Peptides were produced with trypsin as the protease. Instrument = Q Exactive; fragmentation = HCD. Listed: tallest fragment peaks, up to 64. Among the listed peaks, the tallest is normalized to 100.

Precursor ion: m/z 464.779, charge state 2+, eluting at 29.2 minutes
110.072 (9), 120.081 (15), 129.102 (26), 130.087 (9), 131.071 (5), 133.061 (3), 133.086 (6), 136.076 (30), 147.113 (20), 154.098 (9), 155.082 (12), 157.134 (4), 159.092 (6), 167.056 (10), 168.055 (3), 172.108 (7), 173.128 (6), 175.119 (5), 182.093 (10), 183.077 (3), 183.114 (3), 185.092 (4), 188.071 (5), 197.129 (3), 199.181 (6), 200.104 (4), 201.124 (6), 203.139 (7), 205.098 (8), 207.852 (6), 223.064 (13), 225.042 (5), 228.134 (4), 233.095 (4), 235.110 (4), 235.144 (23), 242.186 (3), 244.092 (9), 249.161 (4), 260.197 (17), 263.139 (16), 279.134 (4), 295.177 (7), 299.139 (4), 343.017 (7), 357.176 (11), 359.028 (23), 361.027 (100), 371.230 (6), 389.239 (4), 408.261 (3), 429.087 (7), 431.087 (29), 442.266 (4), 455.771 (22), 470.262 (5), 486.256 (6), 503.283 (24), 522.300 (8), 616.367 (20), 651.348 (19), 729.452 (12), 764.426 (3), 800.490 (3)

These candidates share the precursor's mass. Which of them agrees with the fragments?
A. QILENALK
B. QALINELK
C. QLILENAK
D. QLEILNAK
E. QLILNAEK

Chosen: B (QALINELK). Ion types: b and y; matched: 3 for A, 8 for B, 2 for C, 2 for D and 2 for E.

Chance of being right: 99%
Fragment matches:
| m/z | ion |
|---|---|
| 147.11 | y_1 |
| 260.20 | y_2 |
| 389.24 | y_3 |
| 503.28 | y_4 |
| 616.37 | y_5 |
| 729.45 | y_6 |
| 800.49 | y_7 |
| 200.10 | b_2 |
| 129.10 | y_1-H2O |
| 130.09 | y_1-NH3 |
| 242.19 | y_2-H2O |
| 371.23 | y_3-H2O |
| 486.26 | y_4-NH3 |
| 182.09 | b_2-H2O |
| 183.08 | b_2-NH3 |
| 295.18 | b_3-H2O |
| 408.26 | b_4-H2O |
| 522.30 | b_5-H2O |
| 651.35 | b_6-H2O |
| 764.43 | b_7-H2O |
| 172.11 | a_2 |
| 455.77 | precursor-H2O^2 |
| 357.18 | internal INE |
| 470.26 | internal LINE |